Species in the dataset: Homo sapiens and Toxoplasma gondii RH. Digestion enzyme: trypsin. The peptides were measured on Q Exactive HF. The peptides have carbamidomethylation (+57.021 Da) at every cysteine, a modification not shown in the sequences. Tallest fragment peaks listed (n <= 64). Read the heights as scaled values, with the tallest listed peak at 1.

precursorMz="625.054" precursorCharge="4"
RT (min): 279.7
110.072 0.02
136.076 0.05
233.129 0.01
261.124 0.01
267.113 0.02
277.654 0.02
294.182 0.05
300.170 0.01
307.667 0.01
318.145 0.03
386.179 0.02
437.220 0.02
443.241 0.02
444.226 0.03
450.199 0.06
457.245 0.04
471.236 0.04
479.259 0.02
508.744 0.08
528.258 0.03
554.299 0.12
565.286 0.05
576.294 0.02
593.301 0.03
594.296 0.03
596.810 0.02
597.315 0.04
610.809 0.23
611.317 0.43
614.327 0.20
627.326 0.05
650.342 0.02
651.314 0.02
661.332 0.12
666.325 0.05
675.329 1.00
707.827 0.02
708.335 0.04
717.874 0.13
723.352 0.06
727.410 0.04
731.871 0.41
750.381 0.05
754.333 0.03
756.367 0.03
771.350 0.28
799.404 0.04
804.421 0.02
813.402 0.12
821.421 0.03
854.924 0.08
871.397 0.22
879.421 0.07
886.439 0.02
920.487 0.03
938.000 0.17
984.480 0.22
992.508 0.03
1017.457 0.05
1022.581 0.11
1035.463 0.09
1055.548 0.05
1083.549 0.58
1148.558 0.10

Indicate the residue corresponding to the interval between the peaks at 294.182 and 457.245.
Subtraction gives 163.063, which matches the residue mass of tyrosine (Y) (163.063).

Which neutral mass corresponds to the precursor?
That works out to 2496.187 Da: (m/z − 1.00728) × 4.

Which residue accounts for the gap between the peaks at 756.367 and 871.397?
The gap equals 115.030 and corresponds to aspartate (D), which has a residue mass of 115.027.

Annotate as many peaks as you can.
[(294.182, "y2 +FK"), (457.245, "y3 +Y"), (554.299, "y4 +P"), (277.654, "y4²⁺"), (611.317, "y5 +G"), (771.350, "y6 +C"), (386.179, "y6²⁺"), (1035.463, "y8 +YT"), (707.827, "y11²⁺ +HEI"), (471.236, "b4"), (528.258, "b5 +G"), (627.326, "b6 +V"), (756.367, "b7 +E"), (871.397, "b8 +D"), (984.480, "b9 +L"), (1083.549, "b10 +V"), (610.809, "b11²⁺ +H"), (675.329, "b12²⁺ +E"), (731.871, "b13²⁺ +I"), (813.402, "b14²⁺ +Y"), (594.296, "y5-NH3"), (1017.457, "y8-H2O"), (666.325, "b12-H2O²⁺"), (854.924, "b15-H2O²⁺"), (443.241, "a4"), (1055.548, "a10"), (233.129, "internal PY-CO"), (261.124, "internal PY"), (318.145, "internal GPY"), (479.259, "internal LVHE"), (110.072, "immonium H"), (136.076, "immonium Y")]

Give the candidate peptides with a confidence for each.
YGIHGVEDLVHEIYTCGPYFK
Assignment confidence: 0.99
Close rivals: n/a

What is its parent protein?
Ribosomal protein RPL7 (TGVEG_314810, B9PIY5, Toxoplasma gondii), residues 190 to 210; it is shared, with other genes numbering 1.

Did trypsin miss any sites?
No, none.